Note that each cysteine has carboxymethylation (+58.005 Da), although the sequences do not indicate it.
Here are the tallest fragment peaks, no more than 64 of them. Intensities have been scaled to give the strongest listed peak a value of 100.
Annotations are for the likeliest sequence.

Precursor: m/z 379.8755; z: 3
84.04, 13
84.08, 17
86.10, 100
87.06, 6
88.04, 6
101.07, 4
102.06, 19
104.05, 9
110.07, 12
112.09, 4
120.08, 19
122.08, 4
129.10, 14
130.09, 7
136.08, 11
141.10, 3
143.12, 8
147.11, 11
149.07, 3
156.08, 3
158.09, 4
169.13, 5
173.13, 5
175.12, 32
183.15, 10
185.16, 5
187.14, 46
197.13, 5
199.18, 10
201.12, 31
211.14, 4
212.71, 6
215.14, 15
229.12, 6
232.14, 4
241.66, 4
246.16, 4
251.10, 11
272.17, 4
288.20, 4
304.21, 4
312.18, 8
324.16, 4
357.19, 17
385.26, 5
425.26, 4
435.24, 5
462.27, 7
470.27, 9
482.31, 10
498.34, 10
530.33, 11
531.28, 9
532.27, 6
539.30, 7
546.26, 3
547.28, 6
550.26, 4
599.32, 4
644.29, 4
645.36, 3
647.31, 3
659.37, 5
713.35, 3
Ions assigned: y1 175.12, y2 312.18, y3 425.26, y4 539.30, b3 357.19, b4 470.27, b5 599.32, b6 713.35, y1-NH3 158.09, immonium E-H2O 84.04, immonium L/I 86.10, immonium N 87.06, immonium E 102.06, immonium H 110.07, immonium R-NH3 112.09
Interpretation: RAEIENLHR
Chance of being right: 99%
Calculated monoisotopic mass: 1136.6051 Da
Mass error: -0.3 ppm
Protein match: Myelin-oligodendrocyte glycoprotein (MOG, Q29ZQ1)
Protein positions: 185-193
Taxon: Callithrix jacchus
Measured neutral mass: 1136.605 Da
Termini: one end was not made by the enzyme
Residues whose order the peaks leave open: R1-E3

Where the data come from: Species in the dataset: Callithrix jacchus and Mus musculus. Sample details: health: normal; time: adult; extract: postsynaptic density fraction. Digestion: trypsin. Fragmentation: HCD; instrument: Q Exactive HF-X.